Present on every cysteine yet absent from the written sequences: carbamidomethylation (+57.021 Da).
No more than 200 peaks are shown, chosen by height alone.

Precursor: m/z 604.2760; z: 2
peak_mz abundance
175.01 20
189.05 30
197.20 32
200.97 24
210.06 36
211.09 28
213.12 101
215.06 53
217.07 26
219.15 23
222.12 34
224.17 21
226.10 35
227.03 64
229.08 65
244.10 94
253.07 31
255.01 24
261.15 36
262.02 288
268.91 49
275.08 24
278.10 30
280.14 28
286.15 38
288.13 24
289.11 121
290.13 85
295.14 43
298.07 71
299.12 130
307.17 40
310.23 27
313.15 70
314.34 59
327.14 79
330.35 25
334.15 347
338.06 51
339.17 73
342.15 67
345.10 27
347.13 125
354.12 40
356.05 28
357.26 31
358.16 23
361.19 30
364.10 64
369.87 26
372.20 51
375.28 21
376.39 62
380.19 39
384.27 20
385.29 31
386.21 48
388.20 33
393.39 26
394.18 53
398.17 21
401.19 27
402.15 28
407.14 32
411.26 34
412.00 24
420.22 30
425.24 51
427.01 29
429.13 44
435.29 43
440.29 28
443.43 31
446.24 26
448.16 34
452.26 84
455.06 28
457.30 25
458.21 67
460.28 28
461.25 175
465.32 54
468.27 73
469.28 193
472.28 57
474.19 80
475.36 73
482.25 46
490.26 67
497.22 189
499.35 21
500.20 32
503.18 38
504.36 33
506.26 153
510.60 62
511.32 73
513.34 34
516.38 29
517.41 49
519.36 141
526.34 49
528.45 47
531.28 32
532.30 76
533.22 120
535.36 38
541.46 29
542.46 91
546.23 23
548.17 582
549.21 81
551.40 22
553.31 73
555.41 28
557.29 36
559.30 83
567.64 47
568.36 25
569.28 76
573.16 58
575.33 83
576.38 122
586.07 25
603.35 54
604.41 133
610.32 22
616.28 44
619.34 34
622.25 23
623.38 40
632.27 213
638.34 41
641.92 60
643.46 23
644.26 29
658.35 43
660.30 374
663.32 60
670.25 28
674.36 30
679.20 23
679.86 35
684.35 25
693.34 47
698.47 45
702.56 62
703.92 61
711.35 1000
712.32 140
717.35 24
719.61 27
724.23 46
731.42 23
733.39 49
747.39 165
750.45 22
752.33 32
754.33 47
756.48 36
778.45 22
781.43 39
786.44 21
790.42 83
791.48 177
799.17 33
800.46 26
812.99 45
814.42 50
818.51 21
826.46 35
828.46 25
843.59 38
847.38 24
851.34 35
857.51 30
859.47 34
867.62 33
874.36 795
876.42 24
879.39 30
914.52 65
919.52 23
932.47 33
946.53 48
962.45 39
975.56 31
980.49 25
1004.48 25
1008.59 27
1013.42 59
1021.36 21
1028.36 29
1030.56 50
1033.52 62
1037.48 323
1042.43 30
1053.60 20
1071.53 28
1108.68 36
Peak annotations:
290.13: y2
334.15: b3
347.13: y3
461.25: y4
469.28: a4
497.22: b4
519.36: y8(2+)
548.17: y5
549.21: y5 M+1
632.27: a5
660.30: b5
711.35: y6
712.32: y6 M+1
747.39: b6
874.36: y7
1033.52: b9
1037.48: y8
Interpretation: GLYYYSNGDR - firm, 99%
Mods: none
Elemental formula: C54H74N14O18
Cleavages seen: 8 of 9
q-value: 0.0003
Neutral mass: 1206.537 Da

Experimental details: Species sampled: Leishmania donovani. Experimental condition: strain: HU3; material: promastigote cells; time: mid-logarithmic growth phase; medium: RPMI with 10% fetal bovine serum and hemin. The sample was digested using trypsin. Recorded on LTQ Orbitrap Velos. Fragments were measured at unit resolution, so match them within 0.5 m/z.